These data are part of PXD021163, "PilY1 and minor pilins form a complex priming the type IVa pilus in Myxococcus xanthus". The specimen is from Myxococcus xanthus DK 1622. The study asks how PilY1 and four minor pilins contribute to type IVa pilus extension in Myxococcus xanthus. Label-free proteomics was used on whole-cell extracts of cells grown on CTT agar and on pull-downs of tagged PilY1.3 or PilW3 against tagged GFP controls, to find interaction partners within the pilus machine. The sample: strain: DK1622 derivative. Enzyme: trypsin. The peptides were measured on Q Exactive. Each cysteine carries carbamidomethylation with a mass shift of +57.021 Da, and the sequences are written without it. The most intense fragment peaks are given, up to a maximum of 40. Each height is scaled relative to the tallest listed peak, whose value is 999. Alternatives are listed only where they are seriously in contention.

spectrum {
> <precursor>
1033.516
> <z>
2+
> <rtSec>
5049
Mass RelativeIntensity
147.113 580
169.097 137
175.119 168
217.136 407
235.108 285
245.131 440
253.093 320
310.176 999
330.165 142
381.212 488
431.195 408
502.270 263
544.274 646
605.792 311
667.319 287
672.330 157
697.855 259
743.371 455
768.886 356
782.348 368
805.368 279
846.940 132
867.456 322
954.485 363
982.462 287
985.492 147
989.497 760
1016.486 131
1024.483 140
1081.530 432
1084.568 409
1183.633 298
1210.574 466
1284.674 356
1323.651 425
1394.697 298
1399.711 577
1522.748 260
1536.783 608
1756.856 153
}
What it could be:
* MLEGVHDTVVELAQYAYK	99%
Modified residues: none
Molecular formula: C93H144N22O29S
Theoretical neutral mass: 2065.0190 Da
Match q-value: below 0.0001
Source protein: Phosphate acyltransferase (plsX, Q1D9B1)
Residues: 251-268
Protein's organism: Myxococcus xanthus
Order taken from the database: M1-L2
Assigned peaks: 147.113 y1, 217.136 a2, 235.108 internal YA, 245.131 b2, 253.093 internal HD, 310.176 y2, 381.212 y3, 431.195 b4, 544.274 y4, 605.792 b11^2, 667.319 b6, 672.330 y5, 697.855 b13^2, 743.371 y6, 768.886 y13^2, 782.348 b7, 846.940 y15^2, 982.462 b9, 985.492 y8, 1081.530 b10, 1084.568 y9, 1183.633 y10, 1210.574 b11, 1284.674 y11, 1323.651 b12, 1394.697 b13, 1399.711 y12, 1522.748 b14, 1536.783 y13, 1756.856 b16